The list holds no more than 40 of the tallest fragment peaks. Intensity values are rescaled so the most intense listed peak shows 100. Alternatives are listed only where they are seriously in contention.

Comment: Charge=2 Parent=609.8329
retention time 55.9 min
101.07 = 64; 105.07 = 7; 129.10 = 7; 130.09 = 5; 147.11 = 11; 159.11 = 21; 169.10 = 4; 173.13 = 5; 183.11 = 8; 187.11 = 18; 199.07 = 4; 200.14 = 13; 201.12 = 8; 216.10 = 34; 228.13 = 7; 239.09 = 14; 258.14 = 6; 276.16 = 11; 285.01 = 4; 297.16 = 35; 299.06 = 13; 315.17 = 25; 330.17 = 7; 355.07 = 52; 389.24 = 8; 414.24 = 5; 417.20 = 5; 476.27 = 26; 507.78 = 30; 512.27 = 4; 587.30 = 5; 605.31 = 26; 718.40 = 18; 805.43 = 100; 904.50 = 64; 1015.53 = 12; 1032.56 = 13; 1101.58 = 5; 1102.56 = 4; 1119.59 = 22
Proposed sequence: VSQVSLESLEK [high]
Formula: C52H91N13O20; Share of listed intensity explained: 87%; Bond coverage: 10 of 10; Protein: Nestin (Nes, Q6P5H2); Location: 879-889; Organism: Mus musculus; Observed mass: 1217.651 Da
Ion assignments:
101.07 = 64 = immonium Q; 105.07 = 7 = unassigned; 129.10 = 7 = y1-H2O; 130.09 = 5 = y1-NH3; 147.11 = 11 = y1; 159.11 = 21 = a2; 169.10 = 4 = b2-H2O; 173.13 = 5 = int(SL-CO); 183.11 = 8 = int(SL-H2O); 187.11 = 18 = b2; 199.07 = 4 = unassigned; 200.14 = 13 = int(QV-CO); 201.12 = 8 = int(SL); 216.10 = 34 = int(SQ); 228.13 = 7 = int(QV); 239.09 = 14 = unassigned; 258.14 = 6 = y2-H2O; 276.16 = 11 = y2; 285.01 = 4 = unassigned; 297.16 = 35 = b3-H2O; 299.06 = 13 = unassigned; 315.17 = 25 = b3; 330.17 = 7 = int(SLE); 355.07 = 52 = unassigned; 389.24 = 8 = y3; 414.24 = 5 = b4; 417.20 = 5 = int(SLES); 476.27 = 26 = y4; 507.78 = 30 = y9-H2O(2+); 512.27 = 4 = unassigned; 587.30 = 5 = y5-H2O; 605.31 = 26 = y5; 718.40 = 18 = y6; 805.43 = 100 = y7; 904.50 = 64 = y8; 1015.53 = 12 = y9-NH3; 1032.56 = 13 = y9; 1101.58 = 5 = y10-H2O; 1102.56 = 4 = y10-NH3; 1119.59 = 22 = y10

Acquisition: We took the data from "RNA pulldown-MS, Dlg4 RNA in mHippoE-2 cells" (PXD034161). Source species: Mus musculus. Sample details: strain: mHippoE-2; material: hippocampal cell line lysate; extract: RNA pulldown, streptavidin-agarose, biotin elution. The protease used was trypsin. The peptides were measured on Q Exactive HF.